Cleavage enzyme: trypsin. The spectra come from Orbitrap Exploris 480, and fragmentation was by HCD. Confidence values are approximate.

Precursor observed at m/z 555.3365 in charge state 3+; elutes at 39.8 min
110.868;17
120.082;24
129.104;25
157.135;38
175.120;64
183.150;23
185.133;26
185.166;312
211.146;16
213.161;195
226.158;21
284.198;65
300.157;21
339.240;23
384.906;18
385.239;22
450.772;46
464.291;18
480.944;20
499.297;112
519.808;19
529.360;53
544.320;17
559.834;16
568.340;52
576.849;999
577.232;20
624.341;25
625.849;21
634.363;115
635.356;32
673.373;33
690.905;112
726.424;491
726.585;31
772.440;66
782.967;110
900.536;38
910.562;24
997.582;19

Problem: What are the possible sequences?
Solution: VLALDPQGLLDVVRR
Assignment confidence: 0.99

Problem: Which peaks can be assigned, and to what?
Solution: 576.849 y10^2, 726.424 y13^2, 185.166 a2, 213.161 b2, 634.363 y11^2, 690.905 y12^2, 782.967 y14^2, 284.198 b3, 175.120 y1, 529.360 y4, 568.340 y10-NH3^2, 624.341 PQGLLD internal, 625.849 y11-NH3^2, 300.157 ALD internal, 519.808 y9-NH3^2, 464.291 y8^2

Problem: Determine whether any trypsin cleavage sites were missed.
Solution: The peptide has 1, after R14.

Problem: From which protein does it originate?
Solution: MEMO1 family protein C3Y92_06285 (amrB, A0A4P6HNV7, Solidesulfovibrio carbinolicus), residues 211 to 225.

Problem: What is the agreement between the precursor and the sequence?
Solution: Since the calculated m/z is 555.3333, the error works out to +5.8 ppm.